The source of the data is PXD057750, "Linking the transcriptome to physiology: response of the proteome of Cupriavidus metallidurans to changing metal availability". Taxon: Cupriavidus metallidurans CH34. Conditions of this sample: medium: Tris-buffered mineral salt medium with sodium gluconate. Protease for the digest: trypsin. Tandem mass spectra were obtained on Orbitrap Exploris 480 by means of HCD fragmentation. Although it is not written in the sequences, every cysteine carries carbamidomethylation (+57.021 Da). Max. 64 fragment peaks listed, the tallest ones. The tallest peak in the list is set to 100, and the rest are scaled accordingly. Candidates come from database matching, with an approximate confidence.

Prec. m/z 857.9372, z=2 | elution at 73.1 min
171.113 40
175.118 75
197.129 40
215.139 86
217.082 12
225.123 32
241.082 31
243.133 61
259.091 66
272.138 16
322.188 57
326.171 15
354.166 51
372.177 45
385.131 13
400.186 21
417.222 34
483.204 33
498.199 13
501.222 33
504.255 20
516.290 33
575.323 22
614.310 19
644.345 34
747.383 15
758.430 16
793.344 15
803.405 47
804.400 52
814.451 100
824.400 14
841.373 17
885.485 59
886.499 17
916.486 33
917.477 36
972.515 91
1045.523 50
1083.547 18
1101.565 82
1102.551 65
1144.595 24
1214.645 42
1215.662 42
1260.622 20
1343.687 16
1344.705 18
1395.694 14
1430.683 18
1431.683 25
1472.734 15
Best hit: EIEELESAGLQVQNR
Est. probability: 0.99
Modified residues: none | Formula: C71H119N21O28 | Mass error: +3.8 ppm | Bonds covered: 11 of 14 | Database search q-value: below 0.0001 | From protein: Adenylosuccinate synthetase (purA, Q1LLK1) | Residues: 90-104 | Residues the ladder does not order: E1-I2, G9-L10, Q13-N14
Ions assigned: 814.45 (y7), 972.52 (y9), 215.14 (a2), 1101.57 (y10), 175.12 (y1), 259.09 (internal EE), 243.13 (b2), 885.49 (y8), 354.17 (b3-H2O), 372.18 (b3), 1214.65 (y11), 171.11 (internal GL), 417.22 (y3), 644.35 (y5), 516.29 (y4), 501.22 (b4), 483.20 (b4-H2O), 225.12 (b2-H2O), 241.08 (internal EE-H2O), 400.19 (y3-NH3), 614.31 (b5), 1083.55 (y10-H2O), 1343.69 (y12), 272.14 (y2-NH3), 1472.73 (y13), 217.08 (internal ES)